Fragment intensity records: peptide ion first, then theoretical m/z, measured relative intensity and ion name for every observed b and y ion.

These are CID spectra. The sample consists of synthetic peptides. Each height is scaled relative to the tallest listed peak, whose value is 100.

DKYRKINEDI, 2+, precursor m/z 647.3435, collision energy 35
[244.129, 4](b2) [247.129, 1](y2)
[346.198, 1](b5++) [366.200, 1](y6++)
[376.171, 1](y3) [402.740, 2](b6++)
[407.193, 1](b3) [444.251, 1](y7++)
[459.761, 4](b7++) [490.214, 4](y4)
[524.283, 42](b8++) [525.783, 3](y8++)
[563.294, 5](b4) [581.796, 100](b9++)
[589.830, 67](y9++) [603.298, 3](y5)
[691.389, 5](b5) [731.393, 3](y6)
[804.473, 16](b6) [887.495, 3](y7)
[918.516, 5](b7) [1047.558, 1](b8)
[1050.558, 8](y8) [1162.585, 1](b9)

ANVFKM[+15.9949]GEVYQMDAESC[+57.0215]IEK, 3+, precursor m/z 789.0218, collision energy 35
[276.155, 8](y2) [285.156, 8](b3)
[354.181, 2](b6++) [383.176, 1](y6++)
[389.239, 9](y3) [418.695, 5](y7++)
[432.224, 5](b4) [447.213, 1](b8++)
[476.208, 2](y8++) [496.747, 11](b9++)
[541.728, 11](y9++) [549.270, 24](y4)
[560.319, 5](b5) [578.279, 10](b10++)
[605.758, 18](y10++) [636.302, 55](y5)
[642.308, 45](b11++) [687.289, 35](y11++)
[707.828, 32](b12++) [736.823, 10](y12++)
[764.376, 5](b7) [765.342, 100](b13++)
[765.345, 100](y6) [800.860, 9](b14++)
[801.345, 9](y13++) [829.855, 5](y14++)
[836.382, 30](y7) [865.382, 61](b15++)
[893.419, 11](b8) [908.898, 36](b16++)
[951.409, 81](y8) [988.913, 9](b17++)
[992.487, 33](b9) [1045.455, 34](b18++)
[1082.449, 51](y9) [1090.489, 30](y18++)
[1109.976, 48](b19++) [1155.550, 14](b10)
[1210.508, 11](y10) [1283.609, 10](b11)
[1373.571, 3](y11) [1414.649, 1](b12)
[1472.640, 1](y12) [1601.682, 1](y13)
[1729.756, 1](b15)

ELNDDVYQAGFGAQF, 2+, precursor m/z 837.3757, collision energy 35
[243.134, 1](b2) [294.145, 8](y2)
[357.177, 2](b3) [365.182, 2](y3)
[422.203, 14](y4) [472.204, 3](b4)
[569.272, 18](y5) [587.231, 8](b5)
[626.293, 63](y6) [686.299, 63](b6)
[697.330, 70](y7) [825.389, 36](y8)
[849.362, 15](b7) [977.421, 46](b8)
[988.452, 100](y9) [1048.458, 57](b9)
[1087.521, 9](y10) [1105.480, 11](b10)
[1202.548, 2](y11) [1252.548, 37](b11)
[1309.570, 3](b12) [1317.575, 3](y12)
[1380.607, 13](b13) [1431.618, 1](y13)
[1508.665, 1](b14)

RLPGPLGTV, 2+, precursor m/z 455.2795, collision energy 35
[219.134, 4](y2) [261.163, 1](b5++)
[270.192, 27](b2) [276.155, 6](y3)
[346.216, 2](b7++) [367.245, 1](b3)
[389.239, 2](y4) [396.740, 100](b8++)
[424.267, 9](b4) [486.292, 3](y5)
[521.319, 1](b5) [543.314, 1](y6)
[634.404, 19](b6) [640.366, 32](y7)
[691.425, 8](b7) [753.451, 1](y8)
[792.473, 14](b8)

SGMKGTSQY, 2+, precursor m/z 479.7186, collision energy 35
[145.061, 1](b2) [182.081, 45](y1)
[231.112, 2](b5++) [276.101, 3](b3)
[310.140, 8](y2) [325.152, 1](b7++)
[342.172, 1](y6++) [389.182, 31](b8++)
[397.172, 9](y3) [404.196, 6](b4)
[407.692, 5](y7++) [436.203, 3](y8++)
[498.219, 2](y4) [555.241, 6](y5)
[562.265, 17](b6) [649.297, 20](b7)
[683.336, 8](y6) [777.356, 100](b8)
[814.376, 3](y7) [871.398, 1](y8)

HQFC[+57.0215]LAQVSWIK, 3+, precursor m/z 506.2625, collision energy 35
[147.113, 1](y1) [207.100, 1](b3++)
[223.642, 1](y3++) [260.197, 4](y2)
[266.125, 1](b2) [267.158, 1](y4++)
[287.116, 8](b4++) [316.692, 5](y5++)
[343.658, 32](b5++) [379.176, 100](b6++)
[380.721, 21](y6++) [413.193, 1](b3)
[416.240, 9](y7++) [443.205, 21](b7++)
[446.276, 9](y3) [472.782, 3](y8++)
[492.740, 38](b8++) [533.308, 46](y4)
[536.256, 13](b9++) [573.224, 16](b4)
[626.331, 1](y10++) [629.295, 9](b10++)
[632.377, 48](y5) [685.837, 14](b11++)
[686.308, 56](b5) [690.361, 1](y11++)
[757.345, 15](b6) [760.435, 62](y6)
[831.472, 10](y7) [885.404, 8](b7)
[944.556, 1](y8) [984.472, 1](b8)
[1071.504, 1](b9) [1104.587, 1](y9)
[1257.583, 1](b10)